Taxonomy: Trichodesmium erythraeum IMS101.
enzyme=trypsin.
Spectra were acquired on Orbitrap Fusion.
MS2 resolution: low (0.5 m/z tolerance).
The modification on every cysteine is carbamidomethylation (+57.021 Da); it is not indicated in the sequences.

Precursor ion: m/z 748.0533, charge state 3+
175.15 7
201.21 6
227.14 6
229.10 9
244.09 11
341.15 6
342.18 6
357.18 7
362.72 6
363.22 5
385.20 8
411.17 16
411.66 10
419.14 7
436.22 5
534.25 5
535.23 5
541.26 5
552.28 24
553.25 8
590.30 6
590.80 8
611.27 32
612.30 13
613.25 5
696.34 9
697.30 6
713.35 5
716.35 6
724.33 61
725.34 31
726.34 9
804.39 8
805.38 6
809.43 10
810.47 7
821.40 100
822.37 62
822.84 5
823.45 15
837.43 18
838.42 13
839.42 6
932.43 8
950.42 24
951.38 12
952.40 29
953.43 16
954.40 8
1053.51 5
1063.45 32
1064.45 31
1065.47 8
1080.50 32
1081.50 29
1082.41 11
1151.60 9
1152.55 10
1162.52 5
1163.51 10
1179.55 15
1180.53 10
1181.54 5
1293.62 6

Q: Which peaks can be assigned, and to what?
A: 175.15 is y1, 552.28 is y4, 821.40 is y7, 411.17 is y7++, 950.42 is y8, 1063.45 is y9, 385.20 is b3, 611.27 is b5, 837.43 is b7, 419.14 is b7++, 952.40 is b8, 1080.50 is b9, 541.26 is b9++, 1179.55 is b10, 590.80 is b10++, 534.25 is y4-H2O, 804.39 is y7-NH3, 932.43 is y8-H2O, 357.18 is a3, 696.34 is a6, 809.43 is a7, 724.33 is y6 or b6, 553.25 is y4 iso1, 612.30 is b5 iso1, 822.37 is y7 iso1, 951.38 is y8 iso1, 953.43 is b8 iso1, 1180.53 is b10 iso1

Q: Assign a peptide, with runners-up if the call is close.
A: RNNPEIIDQVLEPGDYTLR
Confidence in the match: near certain, 99%

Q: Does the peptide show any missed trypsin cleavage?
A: Yes, 1: after R1.

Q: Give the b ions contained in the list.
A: b3, b5, b7, b8, b9 and b10.

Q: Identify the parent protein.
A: Peptidase-like (Tery_1892, Q114C6), residues 562 to 580.

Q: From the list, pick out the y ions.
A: y1, y4, y7, y8 and y9.